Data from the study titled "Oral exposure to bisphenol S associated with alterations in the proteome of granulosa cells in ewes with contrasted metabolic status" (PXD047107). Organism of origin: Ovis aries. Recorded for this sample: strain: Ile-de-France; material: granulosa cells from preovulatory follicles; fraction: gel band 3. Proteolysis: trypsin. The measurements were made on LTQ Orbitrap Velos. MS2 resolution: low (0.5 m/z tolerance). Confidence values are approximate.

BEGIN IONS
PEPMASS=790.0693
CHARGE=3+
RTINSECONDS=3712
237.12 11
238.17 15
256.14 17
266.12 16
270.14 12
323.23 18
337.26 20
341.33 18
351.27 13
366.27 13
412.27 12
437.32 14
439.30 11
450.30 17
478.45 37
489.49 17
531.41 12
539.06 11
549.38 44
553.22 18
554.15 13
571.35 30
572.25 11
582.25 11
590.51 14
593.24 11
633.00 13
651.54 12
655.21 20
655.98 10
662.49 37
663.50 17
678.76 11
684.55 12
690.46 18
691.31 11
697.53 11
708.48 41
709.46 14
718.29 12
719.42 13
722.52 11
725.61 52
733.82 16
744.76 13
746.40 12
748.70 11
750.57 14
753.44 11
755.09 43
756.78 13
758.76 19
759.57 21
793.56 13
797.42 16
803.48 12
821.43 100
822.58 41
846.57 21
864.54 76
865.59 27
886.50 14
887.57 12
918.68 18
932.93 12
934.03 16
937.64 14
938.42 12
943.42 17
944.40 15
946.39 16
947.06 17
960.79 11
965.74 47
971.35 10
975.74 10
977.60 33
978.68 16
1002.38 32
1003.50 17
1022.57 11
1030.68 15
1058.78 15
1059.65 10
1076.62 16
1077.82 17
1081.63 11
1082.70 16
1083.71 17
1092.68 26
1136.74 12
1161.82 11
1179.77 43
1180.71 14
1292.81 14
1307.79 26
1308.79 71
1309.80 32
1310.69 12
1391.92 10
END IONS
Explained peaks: 341.33 [y2+ +H(+57.02)K]; 412.27 [y3+ +A]; 549.38 [y4+ +H]; 662.49 [y5+ +L]; 864.54 [y7+ +SD]; 977.60 [y8+ +L]; 489.49 [y8++]; 1092.68 [y9+ +D]; 1179.77 [y10+ +S]; 590.51 [y10++]; 1292.81 [y11+ +L]; 697.53 [y12++ +T]; 1002.38 [y18++]; 478.45 [b5+]; 708.48 [b7+ +DD]; 821.43 [b8+ +L]; 1076.62 [b11+ +PGT]; 539.06 [b11++]; 531.41 [y4-H2O+]; 846.57 [y7-H2O+]; 690.46 [b7-H2O+]; 803.48 [b8-H2O+]; 337.26 [a4+]; 793.56 [a8+]; 663.50 [y5+ isotope]; 709.46 [b7+ isotope]; 822.58 [b8+ isotope]; 865.59 [y7+ isotope]; 978.68 [y8+ isotope]; 1180.71 [y10+ isotope]
Likeliest peptide: AVGHLDDLPGTLSDLSDLHAH(+57.02)K
Match confidence: tentative, 50%
Other contenders: AVGHLDDLPGTLSDLSDLHAHK(+57.02) - speculative, 15%; AVGHLDDLPGTLSDLSDLH(+57.02)AHK - speculative, 5%
Measured neutral mass: 2367.186 Da